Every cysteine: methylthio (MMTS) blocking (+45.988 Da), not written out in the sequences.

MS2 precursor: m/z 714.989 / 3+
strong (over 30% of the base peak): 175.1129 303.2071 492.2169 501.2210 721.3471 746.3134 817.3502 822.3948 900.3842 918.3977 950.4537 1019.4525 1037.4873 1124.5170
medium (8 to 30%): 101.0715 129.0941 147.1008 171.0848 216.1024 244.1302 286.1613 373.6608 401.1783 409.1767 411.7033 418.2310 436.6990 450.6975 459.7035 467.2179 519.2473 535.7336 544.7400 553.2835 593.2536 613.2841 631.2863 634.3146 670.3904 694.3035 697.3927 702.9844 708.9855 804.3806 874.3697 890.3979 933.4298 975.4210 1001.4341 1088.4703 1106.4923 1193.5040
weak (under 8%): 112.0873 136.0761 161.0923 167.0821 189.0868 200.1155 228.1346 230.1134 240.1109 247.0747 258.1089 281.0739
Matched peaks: {"101.07": "imm(Q)", "112.09": "imm(R-NH3)", "161.09": "internal TS-CO", "189.09": "internal TS", "230.11": "internal QT", "247.07": "internal MD", "373.66": "b6++", "401.18": "b3+", "409.18": "b7++", "411.70": "y7++", "450.70": "b8-H2O++", "459.70": "b8++", "467.22": "y8-NH3++", "501.22": "b9-H2O++", "519.25": "y9++", "544.74": "b10-H2O++", "613.28": "y11++", "631.29": "b5+", "634.31": "y5+", "708.99": "p-H2O+++", "721.35": "y6+", "746.31": "b6+", "804.38": "y7-H2O+", "817.35": "b7+", "822.39": "y7+", "890.40": "a8+", "900.38": "b8-H2O+", "918.40": "b8+", "933.43": "y8-NH3+", "950.45": "y8+", "1001.43": "b9-H2O+", "1019.45": "b9+", "1037.49": "y9+", "1088.47": "b10-H2O+", "1124.52": "y10+", "1193.50": "b11+"}
Plausible peptides:
#1 REDVMDATTSSQTSSEDRK (secure, 99%)
Modified residues: none
Elemental formula: C82H139N27O38S
Monoisotopic mass: 2141.9495 Da
Matched intensity: 70%
Cleavages seen: 11 of 18
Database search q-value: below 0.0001
Source protein: Cytochrome b-c1 complex subunit Rieske, mitochondrial (UQCRFS1, Q5ZLR5)
Protein positions: 91-109
Organism: Gallus gallus
Observed mass: 2141.945 Da
Order not shown by the fragments: R1-D3, V4-M5, S15-K19

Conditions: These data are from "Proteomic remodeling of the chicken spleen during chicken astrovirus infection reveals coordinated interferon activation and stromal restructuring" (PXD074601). Species: Gallus gallus. The enzyme used for digestion was trypsin. Data were collected on Q Exactive.